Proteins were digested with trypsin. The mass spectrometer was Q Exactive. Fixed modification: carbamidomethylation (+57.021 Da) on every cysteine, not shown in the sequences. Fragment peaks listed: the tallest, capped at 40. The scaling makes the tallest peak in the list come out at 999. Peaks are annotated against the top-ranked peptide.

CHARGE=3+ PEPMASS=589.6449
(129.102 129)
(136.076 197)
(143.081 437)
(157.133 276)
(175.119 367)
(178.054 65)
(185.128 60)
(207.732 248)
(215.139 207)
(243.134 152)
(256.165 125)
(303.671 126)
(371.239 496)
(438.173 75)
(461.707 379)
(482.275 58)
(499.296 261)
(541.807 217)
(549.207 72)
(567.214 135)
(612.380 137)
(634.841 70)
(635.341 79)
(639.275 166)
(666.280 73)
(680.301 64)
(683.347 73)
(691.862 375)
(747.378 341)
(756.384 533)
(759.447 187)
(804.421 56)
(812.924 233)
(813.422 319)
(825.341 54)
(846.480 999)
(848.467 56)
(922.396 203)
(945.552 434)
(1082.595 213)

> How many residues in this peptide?
The peptide is 16 residues long.

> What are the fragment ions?
y_1 +R 175.119
y_3 +PV 371.239
y_4 +Q 499.296
y_5 +I 612.380
y_6 +F 759.447
y_7 +S 846.480
y_8 +V 945.552
y_9 +H 1082.595
y_9++ 541.807
y_11++ +GE 634.841
y_12++ +N 691.862
y_13++ +E 756.384
y_14++ +I 812.924
b_2 +AA 143.081
b_3 +I 256.165
b_14++ 747.378
y_4-NH3 482.275
y_12-NH3++ 683.347
internal AI-CO 157.133
internal AI 185.128
internal IE-CO 215.139
internal IE 243.134
internal NGEH 438.173
y_11++ isotope 635.341
y_14++ isotope 813.422

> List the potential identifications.
AAIENGEHVSFIQPVR
Assignment confidence: 0.99

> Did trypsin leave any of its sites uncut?
There are none.

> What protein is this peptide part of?
Glutamate synthase [NADPH] large chain (JAO13_33755, A0A8I1ATF8, Burkholderia cepacia), residues 1291 to 1306 (not unique: other genes encoding it, 20).

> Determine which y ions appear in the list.
y1, y3, y4, y5, y6, y7, y8, y9, y11, y12, y13 and y14.